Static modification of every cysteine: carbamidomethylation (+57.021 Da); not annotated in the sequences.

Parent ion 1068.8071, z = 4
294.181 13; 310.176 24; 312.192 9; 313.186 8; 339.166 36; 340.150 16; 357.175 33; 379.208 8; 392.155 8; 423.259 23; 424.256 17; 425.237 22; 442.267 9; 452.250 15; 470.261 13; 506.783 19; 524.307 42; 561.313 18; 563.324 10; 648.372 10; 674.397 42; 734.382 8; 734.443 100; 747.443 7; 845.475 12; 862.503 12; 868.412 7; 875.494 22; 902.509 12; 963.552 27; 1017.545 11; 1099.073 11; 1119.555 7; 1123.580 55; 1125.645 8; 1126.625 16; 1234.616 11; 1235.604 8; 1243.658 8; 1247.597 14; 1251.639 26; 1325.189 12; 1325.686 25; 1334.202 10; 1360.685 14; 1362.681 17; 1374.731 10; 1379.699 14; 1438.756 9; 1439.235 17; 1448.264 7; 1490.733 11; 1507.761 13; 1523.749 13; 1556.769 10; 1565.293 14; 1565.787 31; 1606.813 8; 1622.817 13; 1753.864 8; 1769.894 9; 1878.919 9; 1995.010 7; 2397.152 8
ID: QLDIPVVQHLPGVGSNLQDHLELYVQQQCTQPITLYK (fairly confident, 90%)
Modifications: only the fixed ones
Calculated mass: 4271.2049 Da
Precursor error: -1.3 ppm
Share of listed intensity explained: 81%
Bonds covered: 15 of 36
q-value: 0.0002
Observed mass: 4271.199 Da
Residues the ladder does not order: Q1-D3, P5-L10, P11-L23, P32-I33, Y36-K37
Peak identities:
294.181,int. PIT-H2O
310.176,y2
312.192,int. PIT
339.166,b3-H2O
340.150,b3-NH3
357.175,b3
379.208,int. QHL
423.259,y3
424.256,int. PVVQ
425.237,int. DIPV
442.267,a4
452.250,b4-H2O
470.261,b4
506.783,b9-H2O++
524.307,y4
561.313,int. PVVQH
563.324,b10-H2O++
648.372,b6-H2O
674.397,int. PVVQHL
734.443,y6
747.443,b7-H2O
845.475,y7-NH3
862.503,y7
875.494,b8-H2O
963.552,y8
1123.580,y9
1125.645,b10-H2O
1126.625,b10-NH3
1234.616,y10-NH3
1243.658,b23-NH3++
1251.639,y10
1325.189,b24-NH3++
1325.686,b24-NH3++ M+1
1362.681,y11-NH3
1374.731,b25-NH3++
1379.699,y11
1438.756,b26-NH3++
1490.733,y12-NH3
1507.761,y12
1556.769,y27-NH3++
1565.293,y27++
1565.787,y27++ M+1
1606.813,y13
1769.894,y14

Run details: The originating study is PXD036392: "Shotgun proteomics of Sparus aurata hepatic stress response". Organism of origin: Sparus aurata. Enzymatic digestion was performed using trypsin. Mass spectrometer: Q Exactive.